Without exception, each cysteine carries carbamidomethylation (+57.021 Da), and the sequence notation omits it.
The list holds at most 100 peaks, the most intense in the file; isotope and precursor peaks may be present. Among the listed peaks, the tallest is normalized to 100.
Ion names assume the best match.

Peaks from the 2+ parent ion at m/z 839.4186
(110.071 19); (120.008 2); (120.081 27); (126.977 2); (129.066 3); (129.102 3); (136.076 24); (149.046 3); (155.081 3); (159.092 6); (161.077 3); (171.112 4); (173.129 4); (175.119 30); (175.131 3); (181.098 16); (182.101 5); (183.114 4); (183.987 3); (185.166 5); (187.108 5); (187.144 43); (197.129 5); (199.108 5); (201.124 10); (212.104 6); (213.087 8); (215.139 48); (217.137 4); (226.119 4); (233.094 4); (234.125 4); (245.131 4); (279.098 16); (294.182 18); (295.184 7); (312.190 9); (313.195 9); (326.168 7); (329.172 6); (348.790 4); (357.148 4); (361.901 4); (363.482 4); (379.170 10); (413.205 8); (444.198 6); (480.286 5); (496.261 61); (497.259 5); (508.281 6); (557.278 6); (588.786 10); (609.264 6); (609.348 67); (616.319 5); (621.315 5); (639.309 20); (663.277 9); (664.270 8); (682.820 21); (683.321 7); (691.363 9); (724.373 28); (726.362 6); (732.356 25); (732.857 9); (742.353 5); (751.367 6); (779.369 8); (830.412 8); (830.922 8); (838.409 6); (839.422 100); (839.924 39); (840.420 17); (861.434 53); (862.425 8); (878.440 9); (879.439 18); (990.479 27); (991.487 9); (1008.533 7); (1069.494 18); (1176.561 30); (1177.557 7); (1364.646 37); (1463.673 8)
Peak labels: 839.422 (prec^2+), 609.348 (y5), 496.261 (y4), 861.434 (y7), 215.139 (b2), 187.144 (a2), 839.924 (prec^2+ M+1), 1364.646 (y11), 175.119 (y1), 1176.561 (y9), 724.373 (y6), 990.479 (y8), 732.356 (y12^2+), 682.820 (y11^2+), 639.309 (y10^2+), 110.071 (Imm-H), 1069.494 (b9), 840.420 (prec^2+ M+2), 588.786 (y9^2+), 732.857 (y12^2+ M+1), 991.487 (y8 M+1), 413.205 (internal DLPS), 830.412 (prec-H2O^2+), 1177.557 (y9 M+1), 683.321 (y11^2+ M+1), 159.092 (Imm-W), 197.129 (b2-H2O), 187.108 (internal VS)
Proposed peptide: TLVSTWEHDLPSHR (prob. 0.99)
PTMs: none | Bond coverage: 10 of 13 | Taxon: Homo sapiens | Neutral mass: 1676.823 Da | Order not shown by the fragments: T1-L2, P11-H13

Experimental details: The analysed material came from Homo sapiens. For these spectra the fragmentation method was HCD.